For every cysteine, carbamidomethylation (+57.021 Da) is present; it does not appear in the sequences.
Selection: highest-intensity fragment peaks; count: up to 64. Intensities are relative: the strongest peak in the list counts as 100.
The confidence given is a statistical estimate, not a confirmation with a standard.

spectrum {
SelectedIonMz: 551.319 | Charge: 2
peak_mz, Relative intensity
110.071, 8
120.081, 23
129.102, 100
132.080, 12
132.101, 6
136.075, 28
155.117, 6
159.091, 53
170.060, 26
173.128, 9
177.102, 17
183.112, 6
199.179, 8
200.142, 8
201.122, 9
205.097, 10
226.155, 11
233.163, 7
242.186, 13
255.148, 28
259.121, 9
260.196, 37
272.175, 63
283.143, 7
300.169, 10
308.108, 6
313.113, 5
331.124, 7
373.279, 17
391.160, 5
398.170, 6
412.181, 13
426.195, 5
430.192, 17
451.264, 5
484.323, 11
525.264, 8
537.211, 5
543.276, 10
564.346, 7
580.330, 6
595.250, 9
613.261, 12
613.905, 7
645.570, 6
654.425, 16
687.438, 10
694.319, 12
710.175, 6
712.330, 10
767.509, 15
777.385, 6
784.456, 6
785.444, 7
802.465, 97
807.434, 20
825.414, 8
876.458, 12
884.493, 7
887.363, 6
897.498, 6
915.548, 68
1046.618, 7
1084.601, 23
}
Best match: WLDNTVIKL
Posterior probability: 99%
Elemental formula: C52H84N12O14 | Share of listed intensity explained: 44% | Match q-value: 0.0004 | Source protein: Microtubule-actin cross-linking factor 1, isoforms 6/7 (MACF1, O94854) | Protein positions: 2255-2263 | Neutral mass: 1100.623 Da
Annotated peaks:
mz,ion
802.465,y7
915.548,y8
272.175,a2
159.091,immonium W
260.196,y2
373.279,y3
430.192,int(DNTV)
242.186,y2-H2O
613.261,b5-NH3
712.330,b6-NH3
300.169,b2
687.438,y6
825.414,b7-NH3
331.124,int(DNT)
785.444,y7-NH3
132.101,y1
784.456,y7-H2O
313.113,int(DNT-H2O)

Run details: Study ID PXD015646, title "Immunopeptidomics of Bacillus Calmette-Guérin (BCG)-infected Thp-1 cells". Sample conditions: organism: Homo sapiens infected with Mycobacterium bovis BCG; strain: THP-1; material: macrophage-like cells (PMA-differentiated); treatment: infection with BCG-GFP; extract: HLA class I-bound peptides (W6/32 immunoprecipitation); fraction: pooled odd HPLC fractions. Keep in mind that nobody digested this sample with a protease before measuring it. What were the spectra measured on? Orbitrap Fusion Lumos.